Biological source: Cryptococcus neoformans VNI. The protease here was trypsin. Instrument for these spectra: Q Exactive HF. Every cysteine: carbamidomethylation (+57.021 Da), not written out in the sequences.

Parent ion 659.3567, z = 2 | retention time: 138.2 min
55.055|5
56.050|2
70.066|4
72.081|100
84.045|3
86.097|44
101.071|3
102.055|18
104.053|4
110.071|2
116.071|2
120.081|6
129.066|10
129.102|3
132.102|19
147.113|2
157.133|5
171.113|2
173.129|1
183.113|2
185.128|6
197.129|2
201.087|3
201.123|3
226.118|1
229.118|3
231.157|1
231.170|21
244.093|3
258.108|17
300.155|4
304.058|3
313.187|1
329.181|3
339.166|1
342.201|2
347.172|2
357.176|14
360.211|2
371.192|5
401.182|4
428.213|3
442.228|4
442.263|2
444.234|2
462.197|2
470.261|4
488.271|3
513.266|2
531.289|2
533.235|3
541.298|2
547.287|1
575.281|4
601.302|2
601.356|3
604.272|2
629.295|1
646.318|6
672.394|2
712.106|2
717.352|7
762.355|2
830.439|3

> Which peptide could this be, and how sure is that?
ALDQFAAIGAEVI
ID confidence: confident
Competing matches: none in contention

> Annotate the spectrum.
72.081 is imm V | 86.097 is imm L/I | 231.170 is y2 | 132.102 is y1 | 102.055 is imm E | 258.108 is internal-GAE | 357.176 is internal-LDQ | 129.066 is internal-GA | 717.352 is b7 | 185.128 is b2 | 646.318 is b6 | 120.081 is imm F | 157.133 is a2 | 371.192 is internal-IGAE | 470.261 is y5-H2O | 300.155 is b3 | 575.281 is b5 | 229.118 is internal-LD | 601.356 is y6 | 101.071 is imm Q | 84.045 is imm E-H2O | 830.439 is b8 | 244.093 is internal-DQ | 428.213 is b4 | 201.087 is internal-AE | 201.123 is internal-LD-CO | 488.271 is y5 | 342.201 is y3-H2O | 360.211 is y3 | 347.172 is internal-QFA | 462.197 is internal-DQFA | 672.394 is y7 | 171.113 is internal-IG | 547.287 is a5 | 629.295 is b6-NH3 | 313.187 is internal-AAIG

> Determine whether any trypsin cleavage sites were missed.
None.

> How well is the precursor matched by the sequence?
The error is +0.9 ppm relative to the theoretical m/z of 659.3561.